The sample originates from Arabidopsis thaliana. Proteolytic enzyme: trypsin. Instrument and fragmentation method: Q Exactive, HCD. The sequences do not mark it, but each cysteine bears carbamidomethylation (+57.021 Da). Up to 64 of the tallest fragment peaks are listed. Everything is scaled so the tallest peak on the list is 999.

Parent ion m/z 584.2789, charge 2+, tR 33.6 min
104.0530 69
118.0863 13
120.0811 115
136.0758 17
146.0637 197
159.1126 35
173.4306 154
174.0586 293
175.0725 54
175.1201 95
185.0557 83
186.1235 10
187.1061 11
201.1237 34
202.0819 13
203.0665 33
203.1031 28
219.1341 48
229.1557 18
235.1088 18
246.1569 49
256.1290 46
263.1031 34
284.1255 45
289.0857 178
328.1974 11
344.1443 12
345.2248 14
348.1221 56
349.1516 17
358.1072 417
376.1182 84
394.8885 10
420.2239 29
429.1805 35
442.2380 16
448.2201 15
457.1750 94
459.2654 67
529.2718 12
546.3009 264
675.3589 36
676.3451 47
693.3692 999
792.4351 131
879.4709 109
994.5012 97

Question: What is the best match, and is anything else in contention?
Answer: [+42.0106]-MDSVFSNVAR (prob. 99%)

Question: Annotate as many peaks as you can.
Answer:
mz,ion
693.37,y6
358.11,b3-H2O
174.06,b1
546.30,y5
146.06,a1
289.09,b2
792.44,y7
120.08,immonium F
879.47,y8
994.50,y9
175.12,y1
457.18,b4-H2O
376.12,b3
185.06,int(DS-H2O)
104.05,immonium M
459.27,y4
348.12,a3
175.07,int(DS-CO)
246.16,y2
676.35,y6-NH3
675.36,y6-H2O
159.11,int(SV-CO)
203.07,int(DS)
235.11,int(FS)
349.15,int(FSN)
442.24,y4-NH3
448.22,int(VFSN)
345.22,y3
202.08,int(SN)
529.27,y5-NH3
328.20,y3-NH3
187.11,int(SV)

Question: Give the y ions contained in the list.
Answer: y1, y2, y3, y4, y5, y6, y7, y8 and y9.